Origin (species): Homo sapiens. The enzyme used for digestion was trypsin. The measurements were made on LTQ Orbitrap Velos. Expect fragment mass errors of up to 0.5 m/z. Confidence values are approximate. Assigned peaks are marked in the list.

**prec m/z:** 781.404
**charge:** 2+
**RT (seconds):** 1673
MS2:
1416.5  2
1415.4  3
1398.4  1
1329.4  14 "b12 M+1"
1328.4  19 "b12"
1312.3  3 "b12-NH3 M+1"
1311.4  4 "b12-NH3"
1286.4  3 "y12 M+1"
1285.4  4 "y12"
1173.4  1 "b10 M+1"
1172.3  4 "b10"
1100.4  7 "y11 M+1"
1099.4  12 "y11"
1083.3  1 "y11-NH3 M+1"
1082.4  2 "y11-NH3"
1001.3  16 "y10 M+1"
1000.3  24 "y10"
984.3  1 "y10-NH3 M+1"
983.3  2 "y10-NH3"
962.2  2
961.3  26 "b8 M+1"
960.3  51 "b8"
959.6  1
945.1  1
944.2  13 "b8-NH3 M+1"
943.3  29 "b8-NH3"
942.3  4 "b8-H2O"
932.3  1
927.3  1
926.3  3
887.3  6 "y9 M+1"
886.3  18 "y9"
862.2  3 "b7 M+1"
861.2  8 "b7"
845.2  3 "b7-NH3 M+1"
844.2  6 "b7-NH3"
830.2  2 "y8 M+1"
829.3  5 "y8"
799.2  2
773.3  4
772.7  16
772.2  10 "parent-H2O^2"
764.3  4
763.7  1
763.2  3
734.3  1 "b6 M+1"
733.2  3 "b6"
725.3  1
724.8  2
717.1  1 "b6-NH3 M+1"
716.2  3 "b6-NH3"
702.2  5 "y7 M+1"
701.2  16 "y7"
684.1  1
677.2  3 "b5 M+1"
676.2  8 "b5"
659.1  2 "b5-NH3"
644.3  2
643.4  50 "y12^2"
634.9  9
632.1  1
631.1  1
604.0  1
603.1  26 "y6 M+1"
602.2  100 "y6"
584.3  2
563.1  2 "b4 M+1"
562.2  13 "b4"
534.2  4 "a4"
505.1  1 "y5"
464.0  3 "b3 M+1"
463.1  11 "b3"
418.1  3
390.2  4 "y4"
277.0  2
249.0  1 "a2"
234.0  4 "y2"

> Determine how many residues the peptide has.
Residue count: 14.

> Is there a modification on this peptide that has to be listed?
None.

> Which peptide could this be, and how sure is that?
LYWVNGQVPDGVSK
Chance of being right: 0.99

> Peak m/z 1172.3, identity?
mz=1172.3; ion=b10; description=the first 10 residues (LYWVNGQVPD), charge 1+

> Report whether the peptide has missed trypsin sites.
None.